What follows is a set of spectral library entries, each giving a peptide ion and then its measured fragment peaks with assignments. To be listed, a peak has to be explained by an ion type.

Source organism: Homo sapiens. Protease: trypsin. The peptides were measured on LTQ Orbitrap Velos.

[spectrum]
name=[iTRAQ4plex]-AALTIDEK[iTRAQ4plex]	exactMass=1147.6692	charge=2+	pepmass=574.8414
                   mass  Relative intensity [%]                     ion
               145.1090                      58              intact tag
               157.1342                       3          internal AL-CO
               185.1292                       4             internal AL
               187.1447                       9          internal LT-CO
               188.1517                      31                      a1
               197.1294                       3         internal LT-H2O
               215.1397                       6             internal LT
               216.1468                      49                      b1
               259.1896                      10                      a2
               268.1667                       3        internal ALT-H2O
               286.1794                       2            internal ALT
               287.1848                      30                      b2
               291.2159                      55                      y1
               330.1671                       3            internal TID
               372.2742                      28                      a3
               400.2696                      32                      b3
               402.2480                      56                  y2-H2O
               420.2593                     100                      y2
               473.3243                       2                      a4
               483.3067                      43                  b4-H2O
               501.3171                       8                      b4
               517.2762                       3                  y3-H2O
               518.2584                       3                  y3-NH3
               535.2863                      34                      y3
               596.3862                       3                  b5-H2O
               648.3715                      13                      y4
               729.4288                       5                      b6
               749.4194                      13                      y5
               862.5063                       2                      y6
Est. probability: 0.99

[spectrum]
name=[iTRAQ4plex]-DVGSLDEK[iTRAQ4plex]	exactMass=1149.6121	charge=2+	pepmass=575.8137
                   mass  Relative intensity [%]                     ion
               145.1082                      29              intact tag
               260.1364                     100                      b1
               274.1915                       4                  y1-NH3
               291.2151                      74                      y1
               331.2101                      12                      a2
               359.2049                      12                      b2
               402.2470                      41                  y2-H2O
               416.2269                      11                      b3
               420.2578                      70                      y2
               475.2644                       6                      a4
               485.2484                      21                  b4-H2O
               503.2581                      11                      b4
               535.2823                      17                      y3
               598.3334                       4                  b5-H2O
               648.3748                       6                      y4
               731.3692                      11                      b6
               735.4027                       6                      y5
               774.4174                       3                  y6-H2O
               792.4226                      15                      y6
               891.4911                       5                      y7
Est. probability: 0.99